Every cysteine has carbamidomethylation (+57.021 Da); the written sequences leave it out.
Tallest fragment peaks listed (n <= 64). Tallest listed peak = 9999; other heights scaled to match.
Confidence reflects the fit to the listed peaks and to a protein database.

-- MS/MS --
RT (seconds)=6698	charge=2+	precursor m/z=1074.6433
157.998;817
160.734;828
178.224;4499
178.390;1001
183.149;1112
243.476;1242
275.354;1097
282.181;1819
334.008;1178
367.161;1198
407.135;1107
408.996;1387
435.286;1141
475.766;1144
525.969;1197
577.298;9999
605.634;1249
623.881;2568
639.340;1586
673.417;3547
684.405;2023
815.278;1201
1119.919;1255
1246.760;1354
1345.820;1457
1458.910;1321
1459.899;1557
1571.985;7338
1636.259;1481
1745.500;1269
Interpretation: KSQLVQPVGPLVVLLPLAGGY - fairly high
Mods: none
Organism: Homo sapiens
Cleavage: one end was not made by the enzyme
Peak labels: 282.18 internal PLA; 367.16 y4; 577.30 y6; 623.88 b12^2+; 673.42 b13^2+; 684.41 b6; 1246.76 b12; 1345.82 b13; 1458.91 b14; 1571.99 b15

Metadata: Biological source: Homo sapiens. The digestion used trypsin. Acquired on Orbitrap Fusion Lumos with HCD.